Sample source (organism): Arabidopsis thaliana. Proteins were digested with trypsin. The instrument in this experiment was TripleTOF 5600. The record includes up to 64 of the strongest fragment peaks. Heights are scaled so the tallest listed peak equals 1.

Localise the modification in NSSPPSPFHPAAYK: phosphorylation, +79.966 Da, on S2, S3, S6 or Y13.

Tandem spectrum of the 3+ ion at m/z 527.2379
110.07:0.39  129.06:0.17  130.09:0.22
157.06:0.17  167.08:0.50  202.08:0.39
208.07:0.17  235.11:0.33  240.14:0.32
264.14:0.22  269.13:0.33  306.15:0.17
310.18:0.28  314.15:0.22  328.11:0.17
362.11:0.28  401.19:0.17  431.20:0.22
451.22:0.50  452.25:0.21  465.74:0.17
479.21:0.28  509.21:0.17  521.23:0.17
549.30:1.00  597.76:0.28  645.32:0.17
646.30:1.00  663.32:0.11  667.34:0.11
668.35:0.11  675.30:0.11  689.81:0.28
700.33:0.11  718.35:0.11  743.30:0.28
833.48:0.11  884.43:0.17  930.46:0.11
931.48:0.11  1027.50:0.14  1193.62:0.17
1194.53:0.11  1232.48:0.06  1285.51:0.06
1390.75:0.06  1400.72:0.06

The observation of y10++ at 597.76, y11++ at 646.30 and y10 at 1194.53 is consistent with S6 and inconsistent with S3. Take b2 at 202.08, y10++ at 597.76 and y11++ at 646.30: this evidence fits S6 and not S2. Supporting ion data: y2 at 310.18, y4 at 452.25 and y5 at 549.30. Fit: S6, not Y13. With the modification at S6, the peptide reads NSSPPS(ph)PFHPAAYK.

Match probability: 0.99
Ion assignments: {"110.07": "Imm-H", "130.09": "y1-NH3", "202.08": "b2", "306.15": "int HPA", "310.18": "y2", "362.11": "int PPS(ph)", "452.25": "y4", "465.74": "y8++", "521.23": "precursor-H2O+++", "549.30": "y5", "597.76": "y10++", "646.30": "y11++", "689.81": "y12++", "1193.62": "y11-H3PO4", "1194.53": "y10"}